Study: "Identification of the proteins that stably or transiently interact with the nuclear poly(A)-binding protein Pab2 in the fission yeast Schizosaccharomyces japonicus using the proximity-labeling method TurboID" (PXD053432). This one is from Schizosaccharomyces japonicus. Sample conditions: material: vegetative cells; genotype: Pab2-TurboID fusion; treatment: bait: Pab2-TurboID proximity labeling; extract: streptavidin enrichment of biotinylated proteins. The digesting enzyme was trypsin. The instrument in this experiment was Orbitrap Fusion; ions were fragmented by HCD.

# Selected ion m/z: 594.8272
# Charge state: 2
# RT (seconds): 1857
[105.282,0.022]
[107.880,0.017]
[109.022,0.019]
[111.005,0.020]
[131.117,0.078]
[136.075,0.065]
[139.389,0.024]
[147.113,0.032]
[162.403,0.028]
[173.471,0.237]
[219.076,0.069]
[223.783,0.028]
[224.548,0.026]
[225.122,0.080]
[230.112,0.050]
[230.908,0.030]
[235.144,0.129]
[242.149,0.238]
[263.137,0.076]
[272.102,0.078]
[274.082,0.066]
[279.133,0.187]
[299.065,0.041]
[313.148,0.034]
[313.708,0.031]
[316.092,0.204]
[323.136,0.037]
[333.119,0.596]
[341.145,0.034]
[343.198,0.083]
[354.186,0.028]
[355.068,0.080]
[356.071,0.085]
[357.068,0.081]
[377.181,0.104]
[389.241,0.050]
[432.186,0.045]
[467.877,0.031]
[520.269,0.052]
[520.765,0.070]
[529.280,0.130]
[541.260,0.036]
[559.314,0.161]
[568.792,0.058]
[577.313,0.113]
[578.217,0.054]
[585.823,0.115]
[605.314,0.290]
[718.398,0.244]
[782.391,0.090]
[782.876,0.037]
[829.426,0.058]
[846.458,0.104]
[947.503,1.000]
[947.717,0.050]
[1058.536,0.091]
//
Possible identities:
1) LQTQISELEK - near certain
Elemental formula: C51H89N13O19; Calculated monoisotopic mass: 1187.6398 Da; Mass error: +0.1 ppm; Bonds covered: 6 of 9; Precursor neutral mass: 1187.640 Da
Matched peaks:
mz,ion
147.113,y1
225.122,b2-17
230.112,internal-QT
242.149,b2
343.198,b3
389.241,y3
529.280,y9-18^2
585.823,precursor-18^2
605.314,y5
718.398,y6
829.426,y7-17
846.458,y7
947.503,y8
1058.536,y9-17